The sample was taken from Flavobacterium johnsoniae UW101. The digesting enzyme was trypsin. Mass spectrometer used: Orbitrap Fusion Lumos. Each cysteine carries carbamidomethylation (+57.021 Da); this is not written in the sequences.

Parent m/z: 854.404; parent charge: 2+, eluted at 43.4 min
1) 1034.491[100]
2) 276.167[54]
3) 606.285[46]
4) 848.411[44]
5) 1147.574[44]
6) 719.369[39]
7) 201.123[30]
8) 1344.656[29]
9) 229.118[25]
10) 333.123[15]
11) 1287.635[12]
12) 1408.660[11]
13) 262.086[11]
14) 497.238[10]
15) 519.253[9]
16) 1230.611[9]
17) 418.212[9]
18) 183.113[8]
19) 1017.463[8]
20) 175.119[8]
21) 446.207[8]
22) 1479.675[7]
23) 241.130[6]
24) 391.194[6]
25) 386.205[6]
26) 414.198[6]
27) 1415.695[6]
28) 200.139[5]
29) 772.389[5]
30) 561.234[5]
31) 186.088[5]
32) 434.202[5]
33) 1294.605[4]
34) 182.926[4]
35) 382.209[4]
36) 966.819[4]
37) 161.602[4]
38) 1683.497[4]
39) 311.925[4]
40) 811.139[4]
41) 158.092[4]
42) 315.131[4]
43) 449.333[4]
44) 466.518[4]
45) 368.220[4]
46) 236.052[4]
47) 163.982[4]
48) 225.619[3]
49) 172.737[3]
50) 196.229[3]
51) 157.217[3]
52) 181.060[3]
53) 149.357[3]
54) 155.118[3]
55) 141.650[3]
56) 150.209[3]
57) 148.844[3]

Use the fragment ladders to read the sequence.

The precursor has m/z 854.404 and charge 2+, which gives a neutral mass of 1706.793 Da.

Beginning at water plus a proton (19.018), read the y ions from the C-terminus:
y1 175.119: +156.101 = R
y2 276.167: +101.048 = T
y3 391.194: +115.027 = D
y4 519.253: +128.059 = Q
y5 606.285: +87.032 = S
y6 719.369: +113.084 = L/I
y7 848.411: +129.042 = E
y8 1034.491: +186.080 = W
y9 1147.574: +113.083 = L/I
y10 1294.605: +147.031 = M(+15.99)
y? 1408.660: +114.055 = a gap consistent with N, or G + G
MH+ minus the last y ion: 299.14 = a gap, left open

The b series goes from the N-terminus, and its starting value is a proton (1.007):
b2 229.118: +228.111 = possibly D + L/I, or E + V, or M + P (order not shown)
b? 414.198: +185.080 = possibly A + N, or G + Q (order not shown)
b? 561.234: +147.036 = M(+15.99)

Joining the ladders at b 229.118 and y 1408.660: 71.03 = A

Combined: (228.111 Da)A(114.055 Da)M[+15.9949]LWELSQDTR. These steps give only the mass of each gap. L stands for leucine or isoleucine, which have the same mass.

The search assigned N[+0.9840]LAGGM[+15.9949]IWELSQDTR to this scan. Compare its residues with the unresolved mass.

- N[+0.9840]L: calculated 228.111, observed 228.111
- GG: calculated 114.043, observed 114.055
The peptide's calculated mass is 1706.793 Da.

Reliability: 0.98
Identified fragments:
y1+: 175.119
y2+: 276.167
y3+: 391.194
y4+: 519.253
y5+: 606.285
y6+: 719.369
y7+: 848.411
y8+: 1034.491
y9+: 1147.574
y10+: 1294.605
y12+: 1408.660
b2+: 229.118
b5+: 414.198
b6+: 561.234
y1-NH3+: 158.092
y8-NH3+: 1017.463
y10-CH4SO+: 1230.611
y11-CH4SO+: 1287.635
y12-CH4SO+: 1344.656
y13-CH4SO+: 1415.695
b6-CH4SO+: 497.238
a2+: 201.123
a5+: 386.205
internal AGG: 186.088
internal GGM[+15.9949]: 262.086
internal AGGM[+15.9949]: 333.123